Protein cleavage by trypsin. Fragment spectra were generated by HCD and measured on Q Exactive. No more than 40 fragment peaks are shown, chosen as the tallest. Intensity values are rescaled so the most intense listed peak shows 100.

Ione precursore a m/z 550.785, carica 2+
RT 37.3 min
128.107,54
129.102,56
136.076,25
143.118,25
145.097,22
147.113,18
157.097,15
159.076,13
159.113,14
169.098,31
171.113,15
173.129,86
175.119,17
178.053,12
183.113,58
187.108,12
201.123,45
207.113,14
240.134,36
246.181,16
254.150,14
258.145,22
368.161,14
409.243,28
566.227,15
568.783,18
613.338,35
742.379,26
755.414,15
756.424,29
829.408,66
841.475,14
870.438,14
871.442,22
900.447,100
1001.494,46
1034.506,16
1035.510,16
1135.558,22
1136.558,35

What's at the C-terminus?
Lysine (K).

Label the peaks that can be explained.
147.113 (y1) | 246.181 (y2) | 409.243 (y3) | 613.338 (y5) | 742.379 (y6) | 829.408 (y7) | 900.447 (y8) | 1001.494 (y9) | 201.123 (b2) | 129.102 (y1-H2O) | 183.113 (b2-H2O) | 254.150 (b3-H2O) | 173.129 (a2) | 159.076 (int. AS) | 368.161 (int. GFY) | 136.076 (imm(Y))

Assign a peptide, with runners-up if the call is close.
VTASEGFYVK
Reliability: near certain
Also possible: n/a

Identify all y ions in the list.
y1, y2, y3, y5, y6, y7, y8 and y9.

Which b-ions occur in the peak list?
b2.

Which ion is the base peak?
It is y8 at m/z 900.447: the last 8 residues (ASEGFYVK), charge 1+.